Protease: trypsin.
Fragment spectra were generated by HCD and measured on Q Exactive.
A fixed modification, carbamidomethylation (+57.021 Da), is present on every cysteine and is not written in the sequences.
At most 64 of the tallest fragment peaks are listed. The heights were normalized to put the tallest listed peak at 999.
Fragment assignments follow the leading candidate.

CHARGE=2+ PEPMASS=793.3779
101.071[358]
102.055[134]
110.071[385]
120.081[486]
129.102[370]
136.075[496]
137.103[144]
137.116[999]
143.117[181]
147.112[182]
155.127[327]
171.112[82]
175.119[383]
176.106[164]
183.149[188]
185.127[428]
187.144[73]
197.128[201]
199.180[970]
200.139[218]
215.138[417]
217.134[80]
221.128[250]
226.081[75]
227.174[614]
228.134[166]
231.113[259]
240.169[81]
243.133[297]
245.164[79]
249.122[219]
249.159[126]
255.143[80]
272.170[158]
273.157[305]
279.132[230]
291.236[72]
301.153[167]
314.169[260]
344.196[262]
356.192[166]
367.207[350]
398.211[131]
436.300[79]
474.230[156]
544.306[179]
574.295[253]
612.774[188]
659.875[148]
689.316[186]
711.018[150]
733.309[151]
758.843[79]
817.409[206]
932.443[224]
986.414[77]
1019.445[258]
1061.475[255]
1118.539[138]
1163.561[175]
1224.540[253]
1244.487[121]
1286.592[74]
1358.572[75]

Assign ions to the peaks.
- imm(E), 102.055
- imm(F), 120.081
- imm(Y), 136.075
- y1+, 175.119
- a2+, 221.128
- b2-H2O+, 231.113
- b2+, 249.122
- y2-NH3+, 255.143
- y2+, 272.170
- b3-H2O+, 344.196
- y5+, 574.295
- y10++, 612.774
- y6+, 689.316
- y7+, 817.409
- y8+, 932.443
- y9+, 1061.475
- y10+, 1224.540

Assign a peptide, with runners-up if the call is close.
FTLYEN(deam)KDSTNPR
Estimated probability: 99%

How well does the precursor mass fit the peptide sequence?
The m/z calculates to 793.3783, so the error is -0.5 ppm.

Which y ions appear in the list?
y1, y2, y5, y6, y7, y8, y9 and y10.

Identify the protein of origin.
DNA-directed RNA polymerase I subunit RPA49 (POLR1E, Q9GZS1), residues 41 to 53.